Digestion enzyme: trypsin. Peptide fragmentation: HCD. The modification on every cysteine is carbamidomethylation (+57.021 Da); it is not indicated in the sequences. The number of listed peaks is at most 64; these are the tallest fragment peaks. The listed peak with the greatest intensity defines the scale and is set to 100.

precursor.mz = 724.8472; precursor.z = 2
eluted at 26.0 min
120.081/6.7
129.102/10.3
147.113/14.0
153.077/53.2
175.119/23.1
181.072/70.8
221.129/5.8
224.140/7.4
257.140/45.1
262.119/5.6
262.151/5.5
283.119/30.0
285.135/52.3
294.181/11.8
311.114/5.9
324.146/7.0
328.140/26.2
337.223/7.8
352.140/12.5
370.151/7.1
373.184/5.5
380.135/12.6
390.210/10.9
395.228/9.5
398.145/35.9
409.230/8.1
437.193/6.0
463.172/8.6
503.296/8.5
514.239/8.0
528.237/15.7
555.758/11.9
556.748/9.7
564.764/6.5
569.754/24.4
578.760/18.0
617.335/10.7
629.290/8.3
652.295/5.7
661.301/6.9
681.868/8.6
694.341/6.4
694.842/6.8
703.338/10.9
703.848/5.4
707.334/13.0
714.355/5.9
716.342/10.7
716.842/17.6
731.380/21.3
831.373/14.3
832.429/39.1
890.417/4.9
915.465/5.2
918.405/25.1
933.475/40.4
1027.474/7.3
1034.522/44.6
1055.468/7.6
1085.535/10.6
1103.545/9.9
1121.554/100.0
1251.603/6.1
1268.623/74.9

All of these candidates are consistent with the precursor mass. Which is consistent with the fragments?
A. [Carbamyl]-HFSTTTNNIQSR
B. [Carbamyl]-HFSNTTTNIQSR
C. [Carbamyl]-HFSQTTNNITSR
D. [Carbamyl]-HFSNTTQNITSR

The answer is [Carbamyl]-HFSTTTNNIQSR, option A. b and y ion matches: 13 for A, 10 for B, 7 for C and 7 for D.

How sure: 99%
Peaks accounted for:
y1: 175.119
y2: 262.151
y3: 390.210
y4: 503.296
y5: 617.335
y6: 731.380
y7: 832.429
y8: 933.475
y9: 1034.522
y10: 1121.554
y11: 1268.623
b1: 181.072
b2: 328.140
y3-17: 373.184
y6-17: 714.355
y8-18: 915.465
y10-18: 1103.545
y11-17: 1251.603
a1: 153.077
F immonium: 120.081